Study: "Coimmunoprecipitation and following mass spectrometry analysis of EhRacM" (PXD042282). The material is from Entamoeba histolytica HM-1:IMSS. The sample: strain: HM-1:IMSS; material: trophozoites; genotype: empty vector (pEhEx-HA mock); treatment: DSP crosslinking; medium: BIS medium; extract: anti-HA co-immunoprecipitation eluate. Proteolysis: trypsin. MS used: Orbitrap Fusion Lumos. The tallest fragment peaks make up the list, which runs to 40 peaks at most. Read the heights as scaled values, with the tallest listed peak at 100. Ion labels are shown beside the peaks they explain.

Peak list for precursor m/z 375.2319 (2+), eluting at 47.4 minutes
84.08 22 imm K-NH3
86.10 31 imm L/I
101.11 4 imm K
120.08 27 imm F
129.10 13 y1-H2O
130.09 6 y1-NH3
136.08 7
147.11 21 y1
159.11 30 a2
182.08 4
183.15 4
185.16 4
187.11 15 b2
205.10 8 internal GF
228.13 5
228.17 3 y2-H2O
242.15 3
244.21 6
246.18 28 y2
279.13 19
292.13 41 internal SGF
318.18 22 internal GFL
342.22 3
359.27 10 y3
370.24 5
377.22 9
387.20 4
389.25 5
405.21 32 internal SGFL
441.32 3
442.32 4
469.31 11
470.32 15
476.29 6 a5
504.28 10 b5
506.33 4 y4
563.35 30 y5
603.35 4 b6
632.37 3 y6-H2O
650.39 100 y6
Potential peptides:
1. VSGFLVK: 99%
Elemental formula: C36H60N8O9; Precursor mass error: +1.2 ppm; Intensity explained: 81%; Protein: Phosphoglycerate kinase (EHI_188180, C4M192); Location: 182-188; Taxon: Entamoeba histolytica; Observed mass: 748.449 Da; Order not fixed by the main ion series: none